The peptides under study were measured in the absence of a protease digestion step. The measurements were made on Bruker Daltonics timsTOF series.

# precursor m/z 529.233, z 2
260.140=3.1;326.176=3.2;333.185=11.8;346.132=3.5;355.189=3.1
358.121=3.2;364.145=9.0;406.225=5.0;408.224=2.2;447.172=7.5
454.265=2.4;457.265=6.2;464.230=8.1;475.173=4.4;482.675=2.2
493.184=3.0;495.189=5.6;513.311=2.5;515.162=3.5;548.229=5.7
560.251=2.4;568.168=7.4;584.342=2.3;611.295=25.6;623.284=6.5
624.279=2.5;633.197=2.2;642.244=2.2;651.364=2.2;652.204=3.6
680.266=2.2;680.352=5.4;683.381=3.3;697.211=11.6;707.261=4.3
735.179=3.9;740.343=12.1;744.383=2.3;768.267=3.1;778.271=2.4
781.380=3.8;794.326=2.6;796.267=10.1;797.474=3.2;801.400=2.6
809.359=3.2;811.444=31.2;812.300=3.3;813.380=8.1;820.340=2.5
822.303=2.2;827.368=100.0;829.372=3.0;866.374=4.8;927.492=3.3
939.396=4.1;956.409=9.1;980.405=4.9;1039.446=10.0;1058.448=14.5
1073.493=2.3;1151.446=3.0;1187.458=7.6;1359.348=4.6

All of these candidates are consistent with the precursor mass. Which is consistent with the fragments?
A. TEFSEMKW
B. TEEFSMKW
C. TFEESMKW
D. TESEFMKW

Option: D; peptide: TESEFMKW.

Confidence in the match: 99%
Assigned peaks:
260.140	internal-MK
333.185	y2
346.132	internal-SEF-H2O
364.145	internal-SEF
447.172	b4
464.230	y3
493.184	internal-ESEF
495.189	internal-SEFM
611.295	y4
707.261	b6-H2O
740.343	y5
809.359	y6-H2O
827.368	y6
939.396	y7-NH3
956.409	y7